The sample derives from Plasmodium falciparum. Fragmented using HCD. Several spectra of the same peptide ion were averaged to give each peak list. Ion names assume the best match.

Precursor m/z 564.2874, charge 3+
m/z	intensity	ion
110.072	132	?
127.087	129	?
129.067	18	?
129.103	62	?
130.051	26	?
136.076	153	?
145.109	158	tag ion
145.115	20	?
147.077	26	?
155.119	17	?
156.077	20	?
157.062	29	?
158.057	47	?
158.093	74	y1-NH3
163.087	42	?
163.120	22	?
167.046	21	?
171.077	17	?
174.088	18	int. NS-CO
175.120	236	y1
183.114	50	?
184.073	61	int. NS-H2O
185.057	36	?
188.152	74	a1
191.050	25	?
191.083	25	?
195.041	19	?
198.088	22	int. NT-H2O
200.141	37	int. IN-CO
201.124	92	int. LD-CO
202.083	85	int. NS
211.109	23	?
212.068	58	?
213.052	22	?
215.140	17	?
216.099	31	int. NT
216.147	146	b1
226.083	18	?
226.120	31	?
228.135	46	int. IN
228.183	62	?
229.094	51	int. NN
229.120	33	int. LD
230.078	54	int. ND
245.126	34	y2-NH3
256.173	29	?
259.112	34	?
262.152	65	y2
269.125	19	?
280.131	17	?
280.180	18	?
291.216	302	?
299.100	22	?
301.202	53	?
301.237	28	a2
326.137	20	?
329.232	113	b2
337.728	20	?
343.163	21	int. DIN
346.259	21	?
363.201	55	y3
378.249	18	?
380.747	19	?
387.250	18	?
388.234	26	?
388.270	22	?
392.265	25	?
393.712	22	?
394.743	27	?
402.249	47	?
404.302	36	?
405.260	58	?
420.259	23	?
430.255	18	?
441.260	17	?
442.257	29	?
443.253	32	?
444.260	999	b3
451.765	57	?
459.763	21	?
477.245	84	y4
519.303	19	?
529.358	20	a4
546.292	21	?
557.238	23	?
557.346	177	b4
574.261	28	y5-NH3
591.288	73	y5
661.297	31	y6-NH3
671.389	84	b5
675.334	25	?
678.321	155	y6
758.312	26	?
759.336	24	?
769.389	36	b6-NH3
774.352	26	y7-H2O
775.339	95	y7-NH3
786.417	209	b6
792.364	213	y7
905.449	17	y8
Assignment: [iTRAQ4plex]-ALDINDLNSNNTSR
Estimated confidence: near certain, 99%
Chemical formula: C65[13C]3H115N22[15N]O27
Monoisotopic mass: 1689.8404 Da
Share of listed intensity explained: 61%
Backbone bonds with an ion: 13 of 13
Residues the ladder does not order: none